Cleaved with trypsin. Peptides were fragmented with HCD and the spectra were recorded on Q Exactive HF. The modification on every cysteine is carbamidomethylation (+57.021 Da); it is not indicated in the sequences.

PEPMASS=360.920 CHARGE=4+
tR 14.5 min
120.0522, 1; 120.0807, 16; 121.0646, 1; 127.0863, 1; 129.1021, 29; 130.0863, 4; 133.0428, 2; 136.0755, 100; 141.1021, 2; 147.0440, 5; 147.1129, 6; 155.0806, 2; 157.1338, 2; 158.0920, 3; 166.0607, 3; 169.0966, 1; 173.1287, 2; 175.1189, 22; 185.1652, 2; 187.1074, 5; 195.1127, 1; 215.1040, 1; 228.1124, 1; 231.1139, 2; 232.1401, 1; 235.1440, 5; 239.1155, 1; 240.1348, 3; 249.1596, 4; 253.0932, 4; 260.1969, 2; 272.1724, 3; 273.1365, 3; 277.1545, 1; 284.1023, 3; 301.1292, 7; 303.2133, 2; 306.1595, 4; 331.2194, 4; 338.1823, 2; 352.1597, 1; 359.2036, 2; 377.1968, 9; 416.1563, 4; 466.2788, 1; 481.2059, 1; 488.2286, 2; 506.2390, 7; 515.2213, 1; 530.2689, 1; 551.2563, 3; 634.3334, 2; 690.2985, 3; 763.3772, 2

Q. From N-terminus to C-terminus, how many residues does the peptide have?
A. Residue count: 11.

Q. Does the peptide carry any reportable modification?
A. No, nothing to report.

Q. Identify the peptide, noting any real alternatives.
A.
1) YYHDVEKEAMR (99%)

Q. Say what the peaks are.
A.
- y1, 175.1189
- y2, 306.1595
- y3, 377.1968
- y4, 506.2390
- y5, 634.3334
- y6, 763.3772
- y1-17, 158.0920
- y4-18, 488.2286
- internal DV-28, 187.1074
- internal DV, 215.1040
- internal HD, 253.0932
- internal YH-28, 273.1365
- internal YH, 301.1292
- internal HDV, 352.1597
- internal YHD, 416.1563
- internal HDVE, 481.2059
- internal YHDV, 515.2213
- immonium Y, 136.0755